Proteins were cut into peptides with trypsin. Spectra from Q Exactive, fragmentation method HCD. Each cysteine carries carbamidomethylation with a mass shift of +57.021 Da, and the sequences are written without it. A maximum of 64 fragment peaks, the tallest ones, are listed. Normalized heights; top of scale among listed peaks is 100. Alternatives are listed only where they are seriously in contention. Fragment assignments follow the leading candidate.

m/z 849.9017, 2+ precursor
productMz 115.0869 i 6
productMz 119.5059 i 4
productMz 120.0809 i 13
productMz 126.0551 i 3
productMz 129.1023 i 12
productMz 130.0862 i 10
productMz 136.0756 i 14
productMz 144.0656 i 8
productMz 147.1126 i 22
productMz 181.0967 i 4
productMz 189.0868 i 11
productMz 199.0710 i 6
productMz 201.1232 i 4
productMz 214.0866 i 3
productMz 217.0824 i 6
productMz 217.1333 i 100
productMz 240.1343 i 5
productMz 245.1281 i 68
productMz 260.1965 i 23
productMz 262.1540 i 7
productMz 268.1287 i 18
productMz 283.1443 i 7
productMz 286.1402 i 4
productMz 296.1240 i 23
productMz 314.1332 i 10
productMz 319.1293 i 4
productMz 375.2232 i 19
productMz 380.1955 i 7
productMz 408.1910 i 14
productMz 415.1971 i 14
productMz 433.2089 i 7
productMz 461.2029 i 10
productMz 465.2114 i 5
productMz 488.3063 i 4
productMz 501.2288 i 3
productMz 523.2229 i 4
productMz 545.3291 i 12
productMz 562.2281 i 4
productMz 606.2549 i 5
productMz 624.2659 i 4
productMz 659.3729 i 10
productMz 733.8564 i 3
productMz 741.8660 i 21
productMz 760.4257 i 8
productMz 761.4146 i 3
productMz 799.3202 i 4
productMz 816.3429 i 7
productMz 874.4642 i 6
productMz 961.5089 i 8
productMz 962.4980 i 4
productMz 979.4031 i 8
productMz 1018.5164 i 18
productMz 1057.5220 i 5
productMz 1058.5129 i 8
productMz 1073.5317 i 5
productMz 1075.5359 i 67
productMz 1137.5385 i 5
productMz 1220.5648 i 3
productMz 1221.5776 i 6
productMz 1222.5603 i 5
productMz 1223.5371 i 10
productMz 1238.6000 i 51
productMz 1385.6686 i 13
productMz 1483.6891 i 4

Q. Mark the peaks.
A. 147.1126 (y1); 260.1965 (y2); 375.2232 (y3); 488.3063 (y4); 545.3291 (y5); 659.3729 (y6); 760.4257 (y7); 874.4642 (y8); 1018.5164 (y10); 1075.5359 (y11); 1238.6000 (y12); 1385.6686 (y13); 741.8660 (y14++); 217.0824 (b2); 314.1332 (b3); 461.2029 (b4); 624.2659 (b5); 129.1023 (y1-H2O); 130.0862 (y1-NH3); 1057.5220 (y11-H2O); 1058.5129 (y11-NH3); 1221.5776 (y12-NH3); 199.0710 (b2-H2O); 296.1240 (b3-H2O); 606.2549 (b5-H2O); 189.0868 (a2); 286.1402 (a3); 433.2089 (a4); 217.1333 (int PF-CO); 245.1281 (int PF); 408.1910 (int PFY); 465.2114 (int PFYG); 120.0809 (imm. F); 136.0756 (imm. Y)

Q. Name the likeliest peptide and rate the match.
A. DTPFYGGSNTNGIDIK
Posterior probability: 99%

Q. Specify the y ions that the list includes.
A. y1, y2, y3, y4, y5, y6, y7, y8, y10, y11, y12, y13 and y14.

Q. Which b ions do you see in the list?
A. b2, b3, b4 and b5.